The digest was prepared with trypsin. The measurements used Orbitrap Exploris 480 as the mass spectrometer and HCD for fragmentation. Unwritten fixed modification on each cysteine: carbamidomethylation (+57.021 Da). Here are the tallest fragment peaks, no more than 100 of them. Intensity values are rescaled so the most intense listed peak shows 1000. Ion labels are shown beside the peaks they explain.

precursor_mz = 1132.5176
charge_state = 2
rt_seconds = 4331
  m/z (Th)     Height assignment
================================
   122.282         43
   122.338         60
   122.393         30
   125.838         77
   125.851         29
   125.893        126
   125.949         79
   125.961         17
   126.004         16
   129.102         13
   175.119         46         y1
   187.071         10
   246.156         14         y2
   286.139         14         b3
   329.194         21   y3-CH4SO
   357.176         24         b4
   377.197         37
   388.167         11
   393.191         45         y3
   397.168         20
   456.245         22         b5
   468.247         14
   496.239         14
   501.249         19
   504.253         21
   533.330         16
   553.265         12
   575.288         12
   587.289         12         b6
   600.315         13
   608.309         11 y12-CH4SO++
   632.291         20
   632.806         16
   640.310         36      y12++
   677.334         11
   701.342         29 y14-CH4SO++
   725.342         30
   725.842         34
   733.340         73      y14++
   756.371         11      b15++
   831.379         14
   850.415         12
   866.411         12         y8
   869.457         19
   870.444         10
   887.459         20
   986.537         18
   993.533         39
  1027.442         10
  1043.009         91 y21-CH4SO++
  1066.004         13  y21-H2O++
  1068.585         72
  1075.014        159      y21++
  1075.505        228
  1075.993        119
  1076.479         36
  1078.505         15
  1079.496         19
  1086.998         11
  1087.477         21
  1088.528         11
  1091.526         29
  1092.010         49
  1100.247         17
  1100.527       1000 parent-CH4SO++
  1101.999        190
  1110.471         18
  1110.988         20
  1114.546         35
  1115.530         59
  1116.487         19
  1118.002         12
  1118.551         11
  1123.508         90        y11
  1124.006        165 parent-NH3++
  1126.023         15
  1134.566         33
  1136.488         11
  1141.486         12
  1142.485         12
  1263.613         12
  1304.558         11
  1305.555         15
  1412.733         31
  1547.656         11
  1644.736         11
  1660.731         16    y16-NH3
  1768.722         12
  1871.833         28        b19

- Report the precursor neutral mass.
  The value is 2263.021 Da, the product of (m/z − 1.00728) and 2.

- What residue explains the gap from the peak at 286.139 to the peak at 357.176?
  With a residue mass of 71.037, alanine (A) matches the gap of 71.037.

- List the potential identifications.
  1) DGIAVMPDADRGAELTGSDM[Oxidation]AR (confidence 99%)

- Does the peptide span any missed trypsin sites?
  The peptide has 1, after R11.

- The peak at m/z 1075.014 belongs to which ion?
  m/z: 1075.014 | Ion: y21++ | Description: the last 21 residues (GIAVMPDADRGAELTGSDMAR), charge 2+